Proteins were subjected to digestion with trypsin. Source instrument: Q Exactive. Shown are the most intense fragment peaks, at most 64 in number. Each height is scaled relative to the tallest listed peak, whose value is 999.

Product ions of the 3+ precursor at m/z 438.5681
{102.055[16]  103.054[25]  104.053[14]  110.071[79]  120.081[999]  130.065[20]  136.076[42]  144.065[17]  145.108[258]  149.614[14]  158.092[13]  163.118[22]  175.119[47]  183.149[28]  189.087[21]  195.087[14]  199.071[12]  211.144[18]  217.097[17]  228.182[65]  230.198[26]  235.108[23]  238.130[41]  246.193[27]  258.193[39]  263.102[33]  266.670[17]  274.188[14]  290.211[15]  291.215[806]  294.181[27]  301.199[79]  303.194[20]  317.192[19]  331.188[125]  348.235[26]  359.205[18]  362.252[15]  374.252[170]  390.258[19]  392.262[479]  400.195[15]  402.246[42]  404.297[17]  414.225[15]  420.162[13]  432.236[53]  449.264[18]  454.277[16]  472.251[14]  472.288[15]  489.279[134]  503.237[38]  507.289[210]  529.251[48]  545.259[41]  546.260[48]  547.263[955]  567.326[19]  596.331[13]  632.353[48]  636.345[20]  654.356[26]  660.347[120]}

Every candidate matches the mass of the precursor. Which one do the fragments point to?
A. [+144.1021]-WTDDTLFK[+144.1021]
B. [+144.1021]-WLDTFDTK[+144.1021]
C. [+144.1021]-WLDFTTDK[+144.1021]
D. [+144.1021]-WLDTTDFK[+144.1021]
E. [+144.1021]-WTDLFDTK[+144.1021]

Answer: E
The number of matched b and y ions is 4 for A, 6 for B, 3 for C, 4 for D and 8 for E.

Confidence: 0.99
Fragment ions: y1 291.22; y2 392.26; y3 507.29; y4 654.36; b1 331.19; b2 432.24; b3 547.26; b4 660.35; y1-NH3 274.19; y2-H2O 374.25; y3-H2O 489.28; y4-H2O 636.35; b2-H2O 414.23; b3-H2O 529.25; a1 303.19; a4 632.35; int(FD-CO) 235.11; int(FD) 263.10; imm F 120.08; tag ion 145.11